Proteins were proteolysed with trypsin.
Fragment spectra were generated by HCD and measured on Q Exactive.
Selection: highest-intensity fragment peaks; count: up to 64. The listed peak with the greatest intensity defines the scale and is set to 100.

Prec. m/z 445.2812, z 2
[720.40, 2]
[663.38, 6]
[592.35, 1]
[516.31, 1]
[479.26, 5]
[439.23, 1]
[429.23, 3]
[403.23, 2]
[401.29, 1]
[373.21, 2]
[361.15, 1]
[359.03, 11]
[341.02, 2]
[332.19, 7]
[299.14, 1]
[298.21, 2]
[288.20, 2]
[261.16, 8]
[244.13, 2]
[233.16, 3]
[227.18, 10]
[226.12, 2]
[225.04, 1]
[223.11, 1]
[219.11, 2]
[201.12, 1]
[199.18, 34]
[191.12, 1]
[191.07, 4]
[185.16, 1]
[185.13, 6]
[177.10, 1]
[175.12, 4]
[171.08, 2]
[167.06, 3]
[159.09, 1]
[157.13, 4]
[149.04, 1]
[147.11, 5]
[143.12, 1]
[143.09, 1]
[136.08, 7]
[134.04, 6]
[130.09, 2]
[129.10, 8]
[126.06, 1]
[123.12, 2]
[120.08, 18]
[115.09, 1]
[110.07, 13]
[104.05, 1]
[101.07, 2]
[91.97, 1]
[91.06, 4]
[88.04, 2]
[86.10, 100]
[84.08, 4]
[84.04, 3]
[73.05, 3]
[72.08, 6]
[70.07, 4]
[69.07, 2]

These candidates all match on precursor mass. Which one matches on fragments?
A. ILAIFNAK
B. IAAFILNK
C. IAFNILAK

A: ILAIFNAK. Matched fragment ions of the b and y series: 7 for A, 5 for B and 3 for C.

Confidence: fairly high
Peaks accounted for:
immonium K-17	84.08
immonium L/I	86.10
immonium F	120.08
y1-18	129.10
y1-17	130.09
y1	147.11
int(LA-28)	157.13
int(LA)	185.13
a2	199.18
y2-17	201.12
b2	227.18
b3	298.21
y3	332.19
y4	479.26
y5	592.35
y6	663.38